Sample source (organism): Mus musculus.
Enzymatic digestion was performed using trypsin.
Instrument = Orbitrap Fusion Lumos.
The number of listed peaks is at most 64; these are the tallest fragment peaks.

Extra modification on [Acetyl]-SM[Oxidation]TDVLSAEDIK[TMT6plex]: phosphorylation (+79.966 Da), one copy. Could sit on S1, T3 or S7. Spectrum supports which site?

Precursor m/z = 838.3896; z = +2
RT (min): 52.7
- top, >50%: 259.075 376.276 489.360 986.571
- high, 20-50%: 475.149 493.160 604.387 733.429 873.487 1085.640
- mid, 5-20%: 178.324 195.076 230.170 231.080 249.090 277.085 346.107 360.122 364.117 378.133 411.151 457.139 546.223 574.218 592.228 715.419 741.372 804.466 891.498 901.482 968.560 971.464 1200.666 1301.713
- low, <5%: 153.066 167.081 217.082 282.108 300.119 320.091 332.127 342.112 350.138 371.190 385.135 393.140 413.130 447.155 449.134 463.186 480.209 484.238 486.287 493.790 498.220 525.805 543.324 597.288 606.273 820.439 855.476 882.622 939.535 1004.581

[Acetyl]-SM[Oxidation]TDVLS[Phospho]AEDIK[TMT6plex], modified at S7. Agreement with b3+ at 378.133, b4+ at 493.160 and b5+ at 592.228 is found for S7 but not for T3. Putting the modification on S7 matches b2+ at 277.085, b4+ at 493.160 and b5+ at 592.228; putting it on S1 does not.

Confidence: confident, 99%
Peak assignments: 376.276: y1+; 489.360: y2+; 604.387: y3+; 733.429: y4+; 804.466: y5+; 971.464: y6+; 277.085: b2+; 378.133: b3+; 493.160: b4+; 592.228: b5+; 715.419: y4-H2O+; 873.487: y6-H3PO4+; 986.571: y7-H3PO4+; 493.790: y7-H3PO4++; 1085.640: y8-H3PO4+; 543.324: y8-H3PO4++; 1200.666: y9-H3PO4+; 1301.713: y10-H3PO4+; 259.075: b2-H2O+; 360.122: b3-H2O+; 475.149: b4-H2O+; 574.218: b5-H2O+; 249.090: a2+; 350.138: a3+; 217.082: internal TD; 346.107: internal M[Oxidation]TD-H2O; 364.117: internal M[Oxidation]TD; 463.186: internal M[Oxidation]TDV; 230.170: whole tag